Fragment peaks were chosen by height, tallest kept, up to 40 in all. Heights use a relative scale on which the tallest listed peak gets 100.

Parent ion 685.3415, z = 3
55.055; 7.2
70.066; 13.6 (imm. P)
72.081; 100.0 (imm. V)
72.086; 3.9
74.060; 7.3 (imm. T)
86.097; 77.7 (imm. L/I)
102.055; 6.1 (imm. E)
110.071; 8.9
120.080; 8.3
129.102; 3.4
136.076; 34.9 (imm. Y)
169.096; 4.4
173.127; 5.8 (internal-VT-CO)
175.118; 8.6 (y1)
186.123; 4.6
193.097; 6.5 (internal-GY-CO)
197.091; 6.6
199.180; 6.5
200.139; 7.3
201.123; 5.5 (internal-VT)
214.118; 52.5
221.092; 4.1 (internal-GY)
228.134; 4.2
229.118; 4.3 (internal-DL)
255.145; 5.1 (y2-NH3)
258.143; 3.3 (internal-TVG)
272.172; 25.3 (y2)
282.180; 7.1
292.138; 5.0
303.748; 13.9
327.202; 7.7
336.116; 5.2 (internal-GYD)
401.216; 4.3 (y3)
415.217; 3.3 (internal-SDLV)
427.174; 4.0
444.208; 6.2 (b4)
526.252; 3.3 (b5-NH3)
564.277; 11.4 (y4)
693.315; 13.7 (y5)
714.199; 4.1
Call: QSDLVVTVGYDAIEYEPR
Probability correct: 90%
Other possibilities: -
Mods: none
Formula: C91H140N22O32
Precursor mass error: +1.1 ppm
Matched intensity: 69%

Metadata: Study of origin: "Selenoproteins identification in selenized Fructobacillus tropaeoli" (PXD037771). In terms of species, the sample is from Fructobacillus tropaeoli. Sample conditions: strain: CRL 2034; material: cell-free extract; medium: MRSf; time: 24 h growth; extract: size-exclusion chromatography selenium peak fraction, trypsin digest. Proteolysis was carried out with trypsin. Data were collected with HCD fragmentation on Q Exactive HF.